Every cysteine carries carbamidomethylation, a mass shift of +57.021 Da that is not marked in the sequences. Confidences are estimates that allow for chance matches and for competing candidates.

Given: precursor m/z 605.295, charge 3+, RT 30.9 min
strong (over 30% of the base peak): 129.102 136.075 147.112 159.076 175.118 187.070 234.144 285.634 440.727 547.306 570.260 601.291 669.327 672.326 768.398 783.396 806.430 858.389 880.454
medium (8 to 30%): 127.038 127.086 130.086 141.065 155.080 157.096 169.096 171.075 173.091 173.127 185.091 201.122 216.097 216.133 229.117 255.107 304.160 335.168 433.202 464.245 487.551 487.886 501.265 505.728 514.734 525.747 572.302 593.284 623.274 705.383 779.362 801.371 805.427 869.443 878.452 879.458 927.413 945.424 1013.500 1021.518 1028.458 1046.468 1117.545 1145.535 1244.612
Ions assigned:
- 175.118: y1 +R
- 304.160: y2 +E
- 433.202: y3 +E
- 570.260: y4 +H
- 285.634: y4^2+
- 669.327: y5 +V
- 335.168: y5^2+
- 768.398: y6 +V
- 869.443: y7 +T
- 1013.500: y9 +GS
- 601.291: b5
- 672.326: b6 +A
- 801.371: b7 +E
- 858.389: b8 +G
- 945.424: b9 +S
- 1046.468: b10 +T
- 1145.535: b11 +V
- 1244.612: b12 +V
- 927.413: b9-H2O
- 1028.458: b10-H2O
- 514.734: b10-H2O^2+
- 1117.545: a11
- 159.076: int. DA-CO
- 173.127: int. TV-CO
- 187.070: int. DA
- 201.122: int. TV
- 229.117: int. LD
Potential peptides: {"TRLDDAEGSTVVHEER": "99%"}
PTMs: none
Matched intensity: 50%
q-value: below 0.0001
Organism: Sparus aurata
Measured neutral mass: 1812.863 Da

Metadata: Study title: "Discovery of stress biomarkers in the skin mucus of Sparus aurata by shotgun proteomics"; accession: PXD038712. The origin of the sample is Sparus aurata. Sample details: material: skin mucus; treatment: hypoxia. The peptides come from proteins digested with trypsin. Measurements were performed with Q Exactive as the instrument.